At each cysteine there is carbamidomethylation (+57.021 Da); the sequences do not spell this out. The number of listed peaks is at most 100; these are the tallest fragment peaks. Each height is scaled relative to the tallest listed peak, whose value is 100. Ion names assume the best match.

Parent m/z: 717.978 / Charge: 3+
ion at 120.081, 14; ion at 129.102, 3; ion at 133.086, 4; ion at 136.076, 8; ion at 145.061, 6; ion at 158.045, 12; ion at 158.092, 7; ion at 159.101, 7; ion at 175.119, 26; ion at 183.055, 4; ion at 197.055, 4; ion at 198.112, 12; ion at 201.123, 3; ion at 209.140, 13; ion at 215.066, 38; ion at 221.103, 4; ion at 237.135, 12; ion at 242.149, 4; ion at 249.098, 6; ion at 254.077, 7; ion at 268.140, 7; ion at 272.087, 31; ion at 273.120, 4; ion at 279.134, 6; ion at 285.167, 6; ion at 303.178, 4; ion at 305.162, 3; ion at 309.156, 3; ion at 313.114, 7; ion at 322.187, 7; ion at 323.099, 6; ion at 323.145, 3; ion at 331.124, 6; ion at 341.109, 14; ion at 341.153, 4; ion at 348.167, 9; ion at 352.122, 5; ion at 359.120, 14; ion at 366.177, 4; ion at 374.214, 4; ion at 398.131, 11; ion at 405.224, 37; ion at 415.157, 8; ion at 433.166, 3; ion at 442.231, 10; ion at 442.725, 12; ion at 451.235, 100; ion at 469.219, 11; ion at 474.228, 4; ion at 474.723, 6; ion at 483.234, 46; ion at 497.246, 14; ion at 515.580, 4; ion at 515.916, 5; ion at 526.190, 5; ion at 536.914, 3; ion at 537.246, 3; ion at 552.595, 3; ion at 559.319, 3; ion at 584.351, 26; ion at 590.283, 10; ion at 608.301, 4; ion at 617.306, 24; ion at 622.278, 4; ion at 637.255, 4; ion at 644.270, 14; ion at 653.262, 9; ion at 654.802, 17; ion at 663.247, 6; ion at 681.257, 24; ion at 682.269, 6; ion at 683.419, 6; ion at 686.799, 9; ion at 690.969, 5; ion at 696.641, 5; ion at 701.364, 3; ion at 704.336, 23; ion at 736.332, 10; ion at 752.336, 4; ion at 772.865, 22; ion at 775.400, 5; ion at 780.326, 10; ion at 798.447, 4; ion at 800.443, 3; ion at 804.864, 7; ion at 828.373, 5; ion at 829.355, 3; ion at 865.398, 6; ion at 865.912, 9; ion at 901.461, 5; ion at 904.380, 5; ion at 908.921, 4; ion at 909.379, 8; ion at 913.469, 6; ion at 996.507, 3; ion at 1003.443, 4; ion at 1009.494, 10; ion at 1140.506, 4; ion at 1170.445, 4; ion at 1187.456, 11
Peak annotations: {"y1 +R": 175.119, "y2 +F": 322.187, "y3 +M[Oxidation]": 469.219, "y5^2+ +PD": 341.153, "y7^2+ +QR": 483.234, "y9^2+ +YD": 622.278, "y10^2+ +E": 686.799, "y11^2+ +V": 736.332, "y12^2+ +H": 804.864, "b1 +[Formyl]-E": 158.045, "b2 +G": 215.066, "b3 +G": 272.087, "b4 +S": 359.120, "b7 +GQH": 681.257, "b8 +V": 780.326, "b11 +EYD": 1187.456, "y1-NH3": 158.092, "y2-NH3": 305.162, "y3-CH4SO": 405.224, "y5-CH4SO": 617.306, "y5-CH4SO^2+": 309.156, "y7-CH4SO": 901.461, "y7-CH4SO^2+": 451.235, "y7-H2O^2+": 474.228, "y7-NH3^2+": 474.723, "y9-CH4SO^2+": 590.283, "y10-CH4SO^2+": 654.802, "y11-CH4SO^2+": 704.336, "y12-CH4SO^2+": 772.865, "b2-H2O": 197.055, "b3-H2O": 254.077, "b4-H2O": 341.109, "b5-H2O": 398.131, "b6-H2O": 526.190, "b7-H2O": 663.247, "a4": 331.124, "a7": 653.262, "a8": 752.336, "prec-CH4SO^3+": 696.641, "internal SGQ": 273.120, "internal GQH": 323.145, "internal HVE-H2O": 348.167, "internal HVE": 366.177, "internal DQRP": 497.246, "Imm-F": 120.081, "Imm-Y": 136.076}
Putative peptide: [Formyl]-EGGSGQHVEYDQRPDM[Oxidation]FR - very likely
Formula: C89H130N28O33S | Matched intensity: 67% | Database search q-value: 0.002 | Stretches of unproven order: G5-Q6, Y10-D11, Q12-R13, P14-D15

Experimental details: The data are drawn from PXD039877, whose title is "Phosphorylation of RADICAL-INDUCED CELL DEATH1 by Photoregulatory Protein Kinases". Taxonomy: Arabidopsis thaliana. Conditions of this sample: material: recombinant GST-RCD1 protein; treatment: in vitro kinase assay with GST-PPK1; extract: TiO2 phosphopeptide enrichment. Digestion of the proteins employed trypsin. Mass spectrometer Q Exactive HF, fragmentation HCD.